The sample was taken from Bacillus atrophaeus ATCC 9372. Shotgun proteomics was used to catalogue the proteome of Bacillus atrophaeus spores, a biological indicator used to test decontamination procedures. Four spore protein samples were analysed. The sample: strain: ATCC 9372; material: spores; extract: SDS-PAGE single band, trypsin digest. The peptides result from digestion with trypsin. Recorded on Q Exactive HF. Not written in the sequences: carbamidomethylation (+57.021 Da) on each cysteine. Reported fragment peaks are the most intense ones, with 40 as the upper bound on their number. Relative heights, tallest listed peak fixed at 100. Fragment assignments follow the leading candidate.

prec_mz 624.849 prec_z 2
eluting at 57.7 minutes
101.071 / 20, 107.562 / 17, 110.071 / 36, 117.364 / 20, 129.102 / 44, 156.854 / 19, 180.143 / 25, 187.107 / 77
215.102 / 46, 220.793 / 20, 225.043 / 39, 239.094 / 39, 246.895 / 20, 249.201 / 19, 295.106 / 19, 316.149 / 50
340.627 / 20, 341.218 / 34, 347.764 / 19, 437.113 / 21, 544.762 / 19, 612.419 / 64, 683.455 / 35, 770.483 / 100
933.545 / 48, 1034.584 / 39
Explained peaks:
* 770.483 = y7
* 187.107 = a2
* 612.419 = y5
* 316.149 = b3
* 933.545 = y8
* 215.102 = b2
* 129.102 = y1-H2O
* 1034.584 = y9
* 683.455 = y6
Peptide call: DVTYSAPLRVK
Estimated confidence: very strong
Chemical formula: C56H93N15O17; Theoretical neutral mass: 1247.6874 Da; Matched intensity: 55%; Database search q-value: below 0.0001; From protein: DNA-directed RNA polymerase subunit beta (rpoB, A0ABM5M3Q1); Residues: 85-95; Protein's organism: Bacillus atrophaeus; Precursor neutral mass: 1247.683 Da; Order taken from the database: D1-V2, P7-K11